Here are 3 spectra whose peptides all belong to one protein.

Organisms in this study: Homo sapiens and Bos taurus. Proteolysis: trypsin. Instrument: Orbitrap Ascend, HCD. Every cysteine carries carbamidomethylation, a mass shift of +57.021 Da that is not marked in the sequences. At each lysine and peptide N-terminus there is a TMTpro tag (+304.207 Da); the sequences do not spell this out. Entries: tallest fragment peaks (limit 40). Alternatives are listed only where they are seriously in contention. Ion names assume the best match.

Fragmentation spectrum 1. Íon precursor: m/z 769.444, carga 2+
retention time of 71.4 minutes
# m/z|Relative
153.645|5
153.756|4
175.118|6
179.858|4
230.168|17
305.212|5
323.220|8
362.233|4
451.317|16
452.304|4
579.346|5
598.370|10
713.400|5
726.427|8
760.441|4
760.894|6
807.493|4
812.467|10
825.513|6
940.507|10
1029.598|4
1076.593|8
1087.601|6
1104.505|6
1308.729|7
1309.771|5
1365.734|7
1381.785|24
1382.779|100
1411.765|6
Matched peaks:
451.317 y1
825.513 y4
1029.598 y6
362.233 b1
713.400 b4
812.467 b5
940.507 b6
1087.601 b7
760.441 parent-H2O++
305.212 cleaved tag
Assignment: GFGFVQFK (prob. 0.99)

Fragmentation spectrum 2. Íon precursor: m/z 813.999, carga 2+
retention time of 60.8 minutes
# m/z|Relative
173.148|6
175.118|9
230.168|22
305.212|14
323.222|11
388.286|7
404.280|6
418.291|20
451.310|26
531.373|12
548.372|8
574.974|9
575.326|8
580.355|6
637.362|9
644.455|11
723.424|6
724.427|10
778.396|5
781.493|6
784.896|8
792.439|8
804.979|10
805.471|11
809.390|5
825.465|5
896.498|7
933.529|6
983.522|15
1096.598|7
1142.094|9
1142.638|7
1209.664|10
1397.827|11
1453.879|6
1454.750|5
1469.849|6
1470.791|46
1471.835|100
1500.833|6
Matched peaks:
451.310 y1
580.355 y2
724.427 y4
825.465 y5
896.498 y6
983.522 y7
1096.598 y8
1209.664 y9
418.291 b1
531.373 b2
644.455 b3
804.979 parent-H2O++
805.471 parent-NH3++
305.212 cleaved tag
Assignment: LLLSATSGEK (prob. 0.90)

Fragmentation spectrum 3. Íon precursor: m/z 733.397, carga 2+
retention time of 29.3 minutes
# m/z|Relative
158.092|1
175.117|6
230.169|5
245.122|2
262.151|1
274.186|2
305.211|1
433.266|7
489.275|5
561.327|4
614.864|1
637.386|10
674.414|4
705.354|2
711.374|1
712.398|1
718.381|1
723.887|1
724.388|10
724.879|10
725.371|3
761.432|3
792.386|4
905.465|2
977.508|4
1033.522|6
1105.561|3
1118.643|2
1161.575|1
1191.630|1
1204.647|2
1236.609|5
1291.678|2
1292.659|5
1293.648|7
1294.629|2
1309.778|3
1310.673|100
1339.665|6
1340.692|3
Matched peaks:
175.117 y1
262.151 y2
489.275 y4
705.354 y6
792.386 y7
905.465 y8
1033.522 y9
433.266 b1
561.327 b2
674.414 b3
977.508 b6
1105.561 b7
1204.647 b8
1291.678 b9
158.092 y1-NH3
245.122 y2-NH3
724.388 parent-H2O++
724.879 parent-NH3++
305.211 cleaved tag
Assignment: QQLSSEQVSR (prob. 0.99)

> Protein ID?
RNA-binding protein 28 (RBM28, Q9NW13, Homo sapiens).

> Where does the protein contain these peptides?
GFGFVQFK (155-162), LLLSATSGEK (506-515), QQLSSEQVSR (709-718).

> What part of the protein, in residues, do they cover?
28 of 759 residues covered (4%).